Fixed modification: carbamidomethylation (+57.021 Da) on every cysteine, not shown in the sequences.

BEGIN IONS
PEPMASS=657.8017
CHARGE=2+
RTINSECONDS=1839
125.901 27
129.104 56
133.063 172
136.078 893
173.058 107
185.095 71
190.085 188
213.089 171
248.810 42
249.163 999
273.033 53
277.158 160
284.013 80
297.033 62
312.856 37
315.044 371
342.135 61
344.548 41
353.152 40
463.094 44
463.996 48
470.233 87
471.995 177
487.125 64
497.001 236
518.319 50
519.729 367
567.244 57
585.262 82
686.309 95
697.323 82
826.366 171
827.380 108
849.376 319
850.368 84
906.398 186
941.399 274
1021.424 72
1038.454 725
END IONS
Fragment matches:
- 133.06: y1 +N
- 190.09: y2 +G
- 353.15: y3 +Y
- 697.32: y6 +KDT
- 826.37: y7 +E
- 941.40: y8 +D
- 1038.45: y9 +P
- 519.73: y9^2
- 277.16: b2 +YL
- 173.06: y2-NH3
- 1021.42: y9-NH3
- 249.16: a2
- 185.10: PD-CO internal
- 213.09: PD internal
- 342.14: PDE internal
- 470.23: PDEK internal
- 585.26: PDEKD internal
- 686.31: PDEKDT internal
- 136.08: imm. Y
Candidate sequences:
* YLPDEKDTYGN (firm)
Modified residues: none
Monoisotopic mass: 1313.5776 Da
Precursor error: +8.6 ppm
Intensity explained: 69%
Bond coverage: 7 of 10
Organism: Homo sapiens
Neutral mass: 1313.589 Da

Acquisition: The material is from Homo sapiens. Fragmentation | HCD.